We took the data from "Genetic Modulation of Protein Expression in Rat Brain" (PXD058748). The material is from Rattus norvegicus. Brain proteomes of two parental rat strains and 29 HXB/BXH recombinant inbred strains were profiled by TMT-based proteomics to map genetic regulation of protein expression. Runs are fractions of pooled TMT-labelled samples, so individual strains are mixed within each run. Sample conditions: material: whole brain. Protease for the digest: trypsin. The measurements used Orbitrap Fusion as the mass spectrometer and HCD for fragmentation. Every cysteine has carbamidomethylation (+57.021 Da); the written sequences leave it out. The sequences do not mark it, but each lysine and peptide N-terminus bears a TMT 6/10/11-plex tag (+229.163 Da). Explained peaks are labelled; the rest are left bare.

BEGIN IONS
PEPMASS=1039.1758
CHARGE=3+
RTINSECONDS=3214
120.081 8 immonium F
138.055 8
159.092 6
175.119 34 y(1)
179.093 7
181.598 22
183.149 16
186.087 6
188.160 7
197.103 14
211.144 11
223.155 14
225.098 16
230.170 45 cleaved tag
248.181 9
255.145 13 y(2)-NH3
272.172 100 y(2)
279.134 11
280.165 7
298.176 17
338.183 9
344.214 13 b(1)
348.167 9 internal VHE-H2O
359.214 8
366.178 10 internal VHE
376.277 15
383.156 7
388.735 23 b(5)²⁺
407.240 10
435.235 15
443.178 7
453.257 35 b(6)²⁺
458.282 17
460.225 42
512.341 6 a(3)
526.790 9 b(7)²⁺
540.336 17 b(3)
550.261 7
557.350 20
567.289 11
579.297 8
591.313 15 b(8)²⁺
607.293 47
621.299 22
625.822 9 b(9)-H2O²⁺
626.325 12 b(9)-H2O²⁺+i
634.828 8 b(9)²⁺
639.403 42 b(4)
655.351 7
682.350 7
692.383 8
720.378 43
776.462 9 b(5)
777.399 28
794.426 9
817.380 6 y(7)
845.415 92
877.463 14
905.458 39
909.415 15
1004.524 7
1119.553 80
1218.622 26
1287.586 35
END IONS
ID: NPVVHEFESVELSCIITDSQTNDPR
Confidence in the match: 90%
Formula: C130[13C]4H212N35[15N]O47S; Precursor error: -2.4 ppm; Bond coverage: 11 of 24; Precursor neutral mass: 3114.506 Da; Residues whose order the peaks leave open: P2-V3, V10-D18, S19-D23